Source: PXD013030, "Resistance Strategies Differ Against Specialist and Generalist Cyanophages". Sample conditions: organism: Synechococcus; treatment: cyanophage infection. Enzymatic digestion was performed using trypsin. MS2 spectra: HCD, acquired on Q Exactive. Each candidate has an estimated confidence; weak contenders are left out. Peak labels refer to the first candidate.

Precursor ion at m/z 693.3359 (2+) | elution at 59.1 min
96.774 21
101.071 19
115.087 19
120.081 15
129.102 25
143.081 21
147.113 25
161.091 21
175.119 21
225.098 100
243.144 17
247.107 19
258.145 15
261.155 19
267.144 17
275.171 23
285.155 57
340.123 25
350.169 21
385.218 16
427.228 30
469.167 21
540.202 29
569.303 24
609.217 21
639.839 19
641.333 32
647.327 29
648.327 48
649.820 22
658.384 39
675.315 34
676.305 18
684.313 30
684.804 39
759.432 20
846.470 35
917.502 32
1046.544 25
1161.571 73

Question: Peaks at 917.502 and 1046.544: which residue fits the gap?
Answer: Gap of 129.042 observed, consistent with residue mass 129.043 for glutamate (E).

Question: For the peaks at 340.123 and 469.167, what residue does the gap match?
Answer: Observed 129.044, residue mass 129.043, matched to glutamate (E).

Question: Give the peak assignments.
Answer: y1 +R (175.119), y6 (658.384), y7 +T (759.432), y8 +S (846.470), y9 +A (917.502), y10 +E (1046.544), y11 +D (1161.571), y12^2 +H (649.820), b2 +SH (225.098), b3 +D (340.123), b4 +E (469.167), b5 +A (540.202), b6-H2O (609.217)

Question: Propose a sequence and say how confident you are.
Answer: SHDEASTPTVVSR
Conf.: high, 99%

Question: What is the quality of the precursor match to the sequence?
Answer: That is an error of -0.7 ppm, since the calculated m/z is 693.3364.